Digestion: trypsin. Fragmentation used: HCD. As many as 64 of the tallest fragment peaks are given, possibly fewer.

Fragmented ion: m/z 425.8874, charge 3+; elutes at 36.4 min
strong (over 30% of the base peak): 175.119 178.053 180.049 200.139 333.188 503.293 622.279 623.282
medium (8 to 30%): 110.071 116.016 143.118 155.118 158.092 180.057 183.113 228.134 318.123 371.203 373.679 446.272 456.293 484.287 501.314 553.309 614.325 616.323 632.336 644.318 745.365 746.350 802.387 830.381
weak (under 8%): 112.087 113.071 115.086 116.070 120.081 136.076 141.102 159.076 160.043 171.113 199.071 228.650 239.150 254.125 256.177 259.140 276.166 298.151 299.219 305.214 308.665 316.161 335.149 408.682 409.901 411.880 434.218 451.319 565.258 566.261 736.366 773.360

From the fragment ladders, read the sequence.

The 3+ precursor at m/z 425.8874 corresponds to a neutral mass of 1274.640 Da.

y ions, from the C-terminus, starting at water plus a proton (19.018):
y1 175.119: +156.101 = R
y2 276.166: +101.047 = T
y3 333.188: +57.022 = G
y4 446.272: +113.084 = L/I
y5 503.293: +57.021 = G
y6 632.336: +129.043 = E
Delta (MH+ - last y): 643.31 = a stretch that the mass alone does not identify

b ions in order from the N-terminus, measured from a proton (1.007):
b2 256.177: +255.170 = a gap consistent with R + V
b3 371.203: +115.026 = D
b4 484.287: +113.084 = L/I
b5 644.318: +160.031 = C(+57.02)
b6 773.360: +129.042 = E
b7 830.381: +57.021 = G

So far the sequence reads (255.170 Da)DLC[+57.0215]EGLGTR, with masses in place of the unread parts. I and L are not distinguished.

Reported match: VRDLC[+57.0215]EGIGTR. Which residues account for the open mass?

255.170 = VR (calculated 255.170)
Calculated mass 1274.640 Da; observed 1274.640 Da.

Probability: 0.99
What each peak is:
* 175.119 = y1
* 276.166 = y2
* 333.188 = y3
* 446.272 = y4
* 503.293 = y5
* 632.336 = y6
* 256.177 = b2
* 371.203 = b3
* 484.287 = b4
* 644.318 = b5
* 773.360 = b6
* 830.381 = b7
* 158.092 = y1-NH3
* 259.140 = y2-NH3
* 316.161 = y3-NH3
* 614.325 = y6-H2O
* 239.150 = b2-NH3
* 120.081 = b2-NH3 2+
* 456.293 = a4
* 616.323 = a5
* 745.365 = a6
* 802.387 = a7
* 228.134 = int(GIG)
* 112.087 = imm(R-NH3)